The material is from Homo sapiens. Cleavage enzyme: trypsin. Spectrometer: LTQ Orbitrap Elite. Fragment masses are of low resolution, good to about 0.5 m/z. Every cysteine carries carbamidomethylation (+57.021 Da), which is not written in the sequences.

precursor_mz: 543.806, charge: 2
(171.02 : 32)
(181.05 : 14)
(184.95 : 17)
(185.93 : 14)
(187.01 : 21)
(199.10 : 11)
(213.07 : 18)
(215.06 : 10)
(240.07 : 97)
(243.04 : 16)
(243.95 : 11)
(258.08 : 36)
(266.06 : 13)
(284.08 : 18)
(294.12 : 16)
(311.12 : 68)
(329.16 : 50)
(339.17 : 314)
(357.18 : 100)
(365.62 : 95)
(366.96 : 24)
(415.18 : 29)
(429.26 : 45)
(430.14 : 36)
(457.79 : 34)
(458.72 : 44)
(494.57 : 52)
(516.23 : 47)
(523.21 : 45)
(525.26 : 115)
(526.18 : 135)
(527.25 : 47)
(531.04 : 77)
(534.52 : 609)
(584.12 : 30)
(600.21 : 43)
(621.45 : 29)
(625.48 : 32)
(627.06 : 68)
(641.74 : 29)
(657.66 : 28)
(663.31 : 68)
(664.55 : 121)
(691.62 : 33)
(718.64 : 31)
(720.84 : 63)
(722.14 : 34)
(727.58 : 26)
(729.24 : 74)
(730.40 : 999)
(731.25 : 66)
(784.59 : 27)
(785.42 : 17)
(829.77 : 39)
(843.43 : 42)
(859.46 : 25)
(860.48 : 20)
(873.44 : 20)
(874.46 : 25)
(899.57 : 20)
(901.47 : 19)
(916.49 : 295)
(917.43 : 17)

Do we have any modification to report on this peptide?
Yes, it is modified: a heavy SILAC label on R10.

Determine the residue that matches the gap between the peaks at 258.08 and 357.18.
A difference of 99.10 is observed; it matches valine (V), residue mass 99.07.

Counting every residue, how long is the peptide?
10 residues in total.

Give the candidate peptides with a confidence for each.
AVSVPASFFR[Label:13C(6)] - secure, 99%

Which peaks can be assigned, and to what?
y6 = 730.40 | precursor-H2O 2+ = 534.52 | b4-H2O = 339.17 | y8 = 916.49 | b6 = 525.26 | b4 = 357.18 | b3-H2O = 240.07 | y6 2+ = 365.62 | y2-NH3 = 311.12 | y6 iso1 = 731.25 | a4 = 329.16 | b3 = 258.08 | b2 = 171.02 | y8 iso1 = 917.43

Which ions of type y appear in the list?
y6 and y8.

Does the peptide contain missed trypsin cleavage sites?
Count: 0.

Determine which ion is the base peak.
The ion observed at m/z 730.40 is y6. It represents the last 6 residues (PASFFR), charge 1+.

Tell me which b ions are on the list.
b2, b3, b4 and b6.